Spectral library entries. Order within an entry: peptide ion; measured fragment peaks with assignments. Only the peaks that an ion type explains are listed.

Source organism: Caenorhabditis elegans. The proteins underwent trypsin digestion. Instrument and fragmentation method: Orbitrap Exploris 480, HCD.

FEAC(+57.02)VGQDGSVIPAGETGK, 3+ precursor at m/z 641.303
120.080, 11 <imm. F>
129.101, 5 <y1-18>
130.086, 3 <y1-17>
133.043, 2 <imm. C(cam)>
141.102, 3 <internal-PA-28>
147.112, 4 <y1>
169.096, 4 <internal-PA>
186.123, 4 <y2-18>
187.107, 2 <y2-17>
204.132, 2 <y2>
226.119, 2 <internal-PAG>
232.072, 3 <internal-AC(+57.02)>
249.123, 4 <a2>
277.116, 10 <b2>
301.113, 3 <internal-GQD>
305.182, 9 <y3>
330.170, 36 <y7^2>
348.152, 3 <b3>
355.159, 5 <internal-PAGE>
386.715, 2 <y8^2>
456.206, 2 <internal-PAGET>
491.244, 9 <y5>
508.184, 6 <b4>
562.281, 10 <y6>
607.250, 8 <b5>
659.332, 100 <y7>
664.271, 3 <b6>
772.417, 11 <y8>
792.323, 4 <b7>
871.488, 5 <y9>
907.363, 3 <b8>
958.511, 3 <y10>
964.378, 3 <b9>
1033.392, 11 <b10-18>
1051.409, 5 <b10>
1132.474, 5 <b11-18>
1150.486, 3 <b11>
How sure: 99%

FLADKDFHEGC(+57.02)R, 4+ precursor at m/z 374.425
120.080, 100 <imm. F>
133.043, 5 <imm. C(cam)>
175.118, 11 <y1>
233.164, 24 <a2>
261.158, 7 <b2>
329.640, 6 <y5^2>
388.498, 3 <y9^3>
403.175, 7 <y6^2>
412.178, 5 <y10^3>
430.196, 3 <internal-ADKD>
460.683, 5 <y7^2>
521.214, 10 <y4>
524.734, 7 <y8^2>
582.248, 8 <y9^2>
617.764, 10 <y10^2>
658.273, 5 <y5>
805.341, 4 <y6>
920.369, 3 <y7>
How sure: 99%

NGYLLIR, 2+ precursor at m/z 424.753
136.075, 85 <imm. Y>
172.071, 47 <b2>
175.118, 39 <y1>
288.203, 31 <y2>
401.287, 70 <y3>
514.368, 100 <y4>
677.424, 27 <y5>
734.455, 25 <y6>
How sure: 99%

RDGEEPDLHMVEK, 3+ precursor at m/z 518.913
129.102, 98 <y1-18>
130.086, 39 <y1-17>
147.112, 72 <y1>
378.706, 34 <y6^2>
458.198, 30 <b4>
506.259, 19 <y4>
513.241, 21 <precursor-17^3>
525.235, 69 <b9^2>
587.236, 69 <b5>
590.756, 19 <b10^2>
643.321, 35 <y5>
799.313, 100 <b7>
How sure: 99%

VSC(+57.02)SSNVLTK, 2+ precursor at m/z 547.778
129.102, 100 <y1-18>
130.086, 21 <y1-17>
133.043, 16 <imm. C(cam)>
147.112, 38 <y1>
159.112, 28 <a2>
187.106, 27 <b2>
248.160, 15 <y2>
454.728, 14 <y8^2>
661.385, 9 <y6>
748.421, 38 <y7>
908.440, 27 <y8>
995.488, 30 <y9>
How sure: 99%